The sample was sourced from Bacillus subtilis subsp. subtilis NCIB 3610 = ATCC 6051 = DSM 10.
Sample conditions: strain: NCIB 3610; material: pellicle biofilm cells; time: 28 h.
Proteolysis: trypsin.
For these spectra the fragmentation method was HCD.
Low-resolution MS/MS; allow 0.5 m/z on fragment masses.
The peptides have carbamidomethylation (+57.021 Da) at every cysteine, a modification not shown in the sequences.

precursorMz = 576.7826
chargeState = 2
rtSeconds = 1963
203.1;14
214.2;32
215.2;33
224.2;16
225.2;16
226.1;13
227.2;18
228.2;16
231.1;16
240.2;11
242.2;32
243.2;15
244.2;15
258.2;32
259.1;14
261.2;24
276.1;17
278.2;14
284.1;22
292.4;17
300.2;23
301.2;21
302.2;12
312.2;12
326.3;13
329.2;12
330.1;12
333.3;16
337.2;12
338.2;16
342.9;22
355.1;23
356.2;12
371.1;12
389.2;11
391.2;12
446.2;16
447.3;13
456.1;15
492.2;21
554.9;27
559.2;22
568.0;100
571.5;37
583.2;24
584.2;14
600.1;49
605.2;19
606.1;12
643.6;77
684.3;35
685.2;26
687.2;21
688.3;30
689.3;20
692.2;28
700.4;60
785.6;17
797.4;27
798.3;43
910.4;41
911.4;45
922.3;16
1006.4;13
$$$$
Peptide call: ELSMSLSETR
How sure: 99%
Could also be: none
Calculated mass: 1151.5492 Da; Share of listed intensity explained: 18%; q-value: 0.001
Ion assignments: 215.2 [a2], 225.2 [b2-H2O], 276.1 [y2], 312.2 [b3-H2O], 330.1 [b3], 492.2 [y4], 568.0 [prec-H2O²⁺], 605.2 [y5], 910.4 [y8]